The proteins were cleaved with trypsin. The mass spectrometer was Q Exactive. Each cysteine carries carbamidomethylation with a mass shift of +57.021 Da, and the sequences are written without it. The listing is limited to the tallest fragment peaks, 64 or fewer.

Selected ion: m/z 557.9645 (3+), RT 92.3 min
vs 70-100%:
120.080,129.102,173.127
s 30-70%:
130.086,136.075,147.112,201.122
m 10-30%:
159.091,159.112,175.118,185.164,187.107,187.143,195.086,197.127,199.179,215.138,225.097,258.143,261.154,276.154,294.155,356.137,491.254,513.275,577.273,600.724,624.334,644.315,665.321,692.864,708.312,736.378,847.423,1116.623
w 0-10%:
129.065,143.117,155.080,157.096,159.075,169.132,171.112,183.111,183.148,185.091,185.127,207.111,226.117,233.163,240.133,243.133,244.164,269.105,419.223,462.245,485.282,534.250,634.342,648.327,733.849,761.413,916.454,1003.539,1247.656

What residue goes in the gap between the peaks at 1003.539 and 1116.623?
The spacing of 113.084 matches leucine or isoleucine (L/I), whose residue mass is 113.084.

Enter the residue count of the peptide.
Residues: 14.

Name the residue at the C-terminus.
Lysine [K].

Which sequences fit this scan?
SLSHMLTVRLEEEK (99%)

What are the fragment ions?
mz,ion
129.102,y1-H2O
173.127,a2
147.112,y1
130.086,y1-NH3
201.122,b2
736.378,y12^2
258.143,y2-H2O
513.275,b9^2
624.334,y10^2
692.864,y11^2
356.137,internal SHM
1116.623,y9
491.254,y12^3
276.154,y2
1247.656,y10
462.245,y11^3
183.111,b2-H2O
634.342,b11^2
1003.539,y8